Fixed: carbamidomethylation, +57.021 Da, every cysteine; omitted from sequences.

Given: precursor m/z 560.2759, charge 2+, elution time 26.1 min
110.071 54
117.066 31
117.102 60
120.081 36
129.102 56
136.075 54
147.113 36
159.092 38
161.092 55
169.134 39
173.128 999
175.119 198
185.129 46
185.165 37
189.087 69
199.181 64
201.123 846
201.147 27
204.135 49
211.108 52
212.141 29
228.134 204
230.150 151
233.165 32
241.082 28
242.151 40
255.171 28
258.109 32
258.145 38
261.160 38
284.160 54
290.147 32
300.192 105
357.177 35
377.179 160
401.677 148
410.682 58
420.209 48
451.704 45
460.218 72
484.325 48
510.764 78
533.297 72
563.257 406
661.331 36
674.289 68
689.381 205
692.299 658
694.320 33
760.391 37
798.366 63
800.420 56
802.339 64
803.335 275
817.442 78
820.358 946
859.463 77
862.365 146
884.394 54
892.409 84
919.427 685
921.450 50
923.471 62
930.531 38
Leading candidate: SLVQEWSDR
Probability correct: 0.99
Mods: none | Monoisotopic mass: 1118.5356 Da | Mass error: +1.4 ppm | Matched intensity: 70% | Bonds covered: 7 of 8 | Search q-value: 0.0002 | Measured neutral mass: 1118.537 Da | Order taken from the database: S1-L2
Fragment assignments: 175.12 y1 | 290.15 y2 | 377.18 y3 | 563.26 y4 | 692.30 y5 | 820.36 y6 | 410.68 y6++ | 919.43 y7 | 460.22 y7++ | 201.12 b2 | 300.19 b3 | 674.29 y5-H2O | 803.34 y6-NH3 | 401.68 y6-H2O++ | 451.70 y7-NH3++ | 173.13 a2 | 228.13 int VQ | 258.11 int QE | 357.18 int VQE | 159.09 W immonium
Looks chimeric with: TSLQGVLSEGK, 2+, precursor 559.81. Ions: 147.11 y1 | 189.09 b2 | 204.14 y2 | 420.21 y4 | 533.30 y5 | 689.38 y7 | 817.44 y8 | 930.53 y9

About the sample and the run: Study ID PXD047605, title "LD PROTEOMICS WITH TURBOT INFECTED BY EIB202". Sample origin: Scophthalmus maximus. Experimental condition: material: liver lipid droplets; time: 48 hours post-injection; treatment: PBS injection (control). The peptides result from digestion with trypsin. Which instrument and fragmentation? Q Exactive HF and HCD.